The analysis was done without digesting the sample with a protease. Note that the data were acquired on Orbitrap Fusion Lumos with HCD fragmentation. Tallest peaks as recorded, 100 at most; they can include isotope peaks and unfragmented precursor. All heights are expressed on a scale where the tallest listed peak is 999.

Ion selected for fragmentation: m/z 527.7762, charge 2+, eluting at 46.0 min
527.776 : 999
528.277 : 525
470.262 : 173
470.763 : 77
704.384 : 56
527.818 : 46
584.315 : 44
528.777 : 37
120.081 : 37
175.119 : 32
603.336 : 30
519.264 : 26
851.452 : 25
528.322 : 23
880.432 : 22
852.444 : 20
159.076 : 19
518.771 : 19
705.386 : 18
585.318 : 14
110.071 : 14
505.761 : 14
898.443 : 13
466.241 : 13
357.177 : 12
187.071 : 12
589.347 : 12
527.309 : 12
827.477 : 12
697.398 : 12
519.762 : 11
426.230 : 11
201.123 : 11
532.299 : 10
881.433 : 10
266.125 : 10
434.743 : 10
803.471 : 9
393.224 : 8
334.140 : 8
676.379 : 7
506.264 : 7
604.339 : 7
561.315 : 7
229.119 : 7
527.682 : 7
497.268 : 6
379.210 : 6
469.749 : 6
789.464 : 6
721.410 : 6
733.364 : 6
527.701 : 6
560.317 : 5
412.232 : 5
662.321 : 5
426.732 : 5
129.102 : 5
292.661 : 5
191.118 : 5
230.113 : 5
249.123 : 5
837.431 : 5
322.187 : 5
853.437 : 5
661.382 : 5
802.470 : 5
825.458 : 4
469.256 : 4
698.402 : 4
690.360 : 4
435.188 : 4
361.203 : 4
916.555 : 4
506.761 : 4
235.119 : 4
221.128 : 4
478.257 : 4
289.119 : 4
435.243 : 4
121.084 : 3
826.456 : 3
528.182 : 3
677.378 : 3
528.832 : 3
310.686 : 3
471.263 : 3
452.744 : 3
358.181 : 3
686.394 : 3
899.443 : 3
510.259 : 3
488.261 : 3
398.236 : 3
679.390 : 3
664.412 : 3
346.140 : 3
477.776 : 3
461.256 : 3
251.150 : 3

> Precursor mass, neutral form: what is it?
First m/z − 1.00728, then × 2: 1053.538 Da.

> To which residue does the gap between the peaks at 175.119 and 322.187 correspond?
The distance between the peaks is 147.068, which fits the residue mass of phenylalanine (F), 147.068.

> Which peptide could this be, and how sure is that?
1. DAFTARAFR, 99%

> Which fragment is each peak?
| m/z | ion |
|---|---|
| 120.081 | imm(F) |
| 121.084 | imm(F) 13C |
| 159.076 | a_2 |
| 175.119 | y_1 |
| 187.071 | b_2 |
| 221.128 | FT-CO internal |
| 249.123 | FT internal |
| 310.686 | y_5²⁺ |
| 322.187 | y_2 |
| 334.140 | b_3 |
| 393.224 | y_3 |
| 426.230 | y_7-NH3²⁺ |
| 426.732 | y_7-NH3²⁺ 13C |
| 434.743 | y_7²⁺ |
| 435.188 | b_4 |
| 435.243 | y_7²⁺ 13C |
| 461.256 | y_8-H2O²⁺ |
| 470.262 | y_8²⁺ |
| 470.763 | y_8²⁺ 13C |
| 471.263 | y_8²⁺ 13C2 |
| 518.771 | parent-H2O²⁺ |
| 519.264 | parent-NH3²⁺ |
| 519.762 | parent-NH3²⁺ 13C |
| 527.776 | parent²⁺ |
| 528.277 | parent²⁺ 13C |
| 528.777 | parent²⁺ 13C2 |
| 532.299 | y_4-NH3 |
| 603.336 | y_5-NH3 |
| 604.339 | y_5-NH3 13C |
| 662.321 | b_6 |
| 704.384 | y_6-NH3 |
| 705.386 | y_6-NH3 13C |
| 721.410 | y_6 |
| 733.364 | b_7 |
| 851.452 | y_7-NH3 |
| 880.432 | b_8 |
| 881.433 | b_8 13C |

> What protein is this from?
Phenazine biosynthesis-like domain-containing protein (PBLD, P30039), residues 9 to 17.

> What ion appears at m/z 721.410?
The peak at m/z 721.410 belongs to y_6, i.e. the last 6 residues (TARAFR), charge 1+.

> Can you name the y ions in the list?
y1, y2, y3, y5, y6, y7 and y8.